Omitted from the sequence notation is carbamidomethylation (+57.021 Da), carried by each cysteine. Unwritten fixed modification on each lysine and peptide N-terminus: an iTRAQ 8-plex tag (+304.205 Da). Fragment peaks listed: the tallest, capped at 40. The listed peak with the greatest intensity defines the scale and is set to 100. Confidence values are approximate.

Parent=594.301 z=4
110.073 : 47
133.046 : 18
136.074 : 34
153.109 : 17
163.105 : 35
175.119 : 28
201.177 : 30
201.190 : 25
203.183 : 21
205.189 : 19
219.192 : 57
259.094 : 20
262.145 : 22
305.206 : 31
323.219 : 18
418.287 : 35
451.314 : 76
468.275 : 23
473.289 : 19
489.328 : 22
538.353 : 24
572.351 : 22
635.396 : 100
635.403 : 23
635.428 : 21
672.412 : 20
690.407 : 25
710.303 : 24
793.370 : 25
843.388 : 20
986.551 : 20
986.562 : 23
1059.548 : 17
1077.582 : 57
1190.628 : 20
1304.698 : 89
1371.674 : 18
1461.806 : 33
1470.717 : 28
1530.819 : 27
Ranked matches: {"LANSVDVGSLRDPQQDAER": "high, 90%"}
Modifications: only the fixed ones
Intensity explained: 22%
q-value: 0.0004
Observed mass: 2373.175 Da
Order not fixed by the main ion series: N3-S4, G8-D12, P13-E18
Ion assignments: 418.287 b1, 305.206 tag ion, 1470.717 y13, 175.119 y1, 793.370 y14++, 690.407 b4, 489.328 b2, 843.388 y7, 986.551 b7-NH3, 672.412 b4-H2O, 1371.674 y12

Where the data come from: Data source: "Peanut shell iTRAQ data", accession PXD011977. The sample originates from Arachis hypogaea. Sample details: run type: fraction series; material: shell; extract: high-pH reversed-phase peptide fraction; itraq channels: mixed treatment conditions. The peptides come from proteins digested with trypsin. The instrument was TripleTOF 5600.